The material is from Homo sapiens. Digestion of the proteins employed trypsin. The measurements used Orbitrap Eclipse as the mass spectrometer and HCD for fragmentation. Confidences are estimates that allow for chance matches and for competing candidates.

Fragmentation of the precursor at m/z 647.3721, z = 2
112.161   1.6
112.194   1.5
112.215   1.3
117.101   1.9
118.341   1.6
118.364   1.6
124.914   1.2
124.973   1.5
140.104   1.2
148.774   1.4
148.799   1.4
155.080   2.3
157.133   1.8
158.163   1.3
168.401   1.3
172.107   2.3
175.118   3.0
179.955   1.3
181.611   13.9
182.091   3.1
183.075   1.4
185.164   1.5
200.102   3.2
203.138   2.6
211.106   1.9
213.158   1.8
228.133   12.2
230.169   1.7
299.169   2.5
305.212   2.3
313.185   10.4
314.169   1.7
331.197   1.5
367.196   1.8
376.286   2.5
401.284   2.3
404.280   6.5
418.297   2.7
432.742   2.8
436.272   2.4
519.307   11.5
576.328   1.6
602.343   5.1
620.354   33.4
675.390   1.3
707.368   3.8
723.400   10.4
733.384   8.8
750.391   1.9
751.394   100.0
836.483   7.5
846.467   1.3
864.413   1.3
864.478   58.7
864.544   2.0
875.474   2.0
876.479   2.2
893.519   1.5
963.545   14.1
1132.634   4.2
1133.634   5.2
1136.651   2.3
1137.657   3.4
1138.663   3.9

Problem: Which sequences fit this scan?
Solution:
1) (tmtpro)-VDTMIVQAI (confidence 99%)

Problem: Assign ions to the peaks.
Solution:
203.138  y2
331.197  y3
404.280  b1
519.307  b2
620.354  b3
751.394  b4
864.478  b5
963.545  b6
313.185  y3-H2O
314.169  y3-NH3
602.343  b3-H2O
733.384  b4-H2O
846.467  b5-H2O
376.286  a1
723.400  a4
836.483  a5
172.107  int. QA-CO
185.164  int. IV-CO
200.102  int. QA
213.158  int. IV
228.133  int. VQ
299.169  int. VQA
305.212  intact tag